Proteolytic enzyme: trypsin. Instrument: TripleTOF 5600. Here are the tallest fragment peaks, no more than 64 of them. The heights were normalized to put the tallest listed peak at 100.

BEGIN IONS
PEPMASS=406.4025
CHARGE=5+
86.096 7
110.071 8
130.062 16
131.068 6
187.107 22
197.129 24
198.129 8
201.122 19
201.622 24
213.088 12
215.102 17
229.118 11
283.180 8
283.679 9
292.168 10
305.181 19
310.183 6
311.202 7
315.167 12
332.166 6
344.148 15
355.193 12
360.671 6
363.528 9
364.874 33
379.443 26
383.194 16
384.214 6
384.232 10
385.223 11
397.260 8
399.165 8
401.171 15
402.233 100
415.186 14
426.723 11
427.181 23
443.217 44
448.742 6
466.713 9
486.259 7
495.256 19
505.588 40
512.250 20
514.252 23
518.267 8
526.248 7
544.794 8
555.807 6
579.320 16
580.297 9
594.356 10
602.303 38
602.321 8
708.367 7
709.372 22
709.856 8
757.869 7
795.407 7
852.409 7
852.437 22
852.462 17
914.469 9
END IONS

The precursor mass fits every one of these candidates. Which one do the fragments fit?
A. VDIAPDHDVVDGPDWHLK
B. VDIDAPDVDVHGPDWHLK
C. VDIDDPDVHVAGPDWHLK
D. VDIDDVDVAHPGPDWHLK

Selected: B, VDIDAPDVDVHGPDWHLK. Counting the matched b and y ions gives 6 for A, 14 for B, 8 for C and 7 for D.

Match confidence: very strong
Peak labels: 86.096: imm. L/I | 110.071: imm. H | 187.107: a2 | 215.102: b2 | 292.168: y4++ | 344.148: int DID | 363.528: y9+++ | 383.194: int APDV | 397.260: y3 | 399.165: int PDW | 415.186: int DIDA | 426.723: y7++ | 427.181: int PDVD | 443.217: b4 | 486.259: a5 | 495.256: y8++ | 505.588: y13+++ | 514.252: b5 | 544.794: y9++ | 602.303: y10++ | 757.869: y13++ | 795.407: y6 | 852.437: y7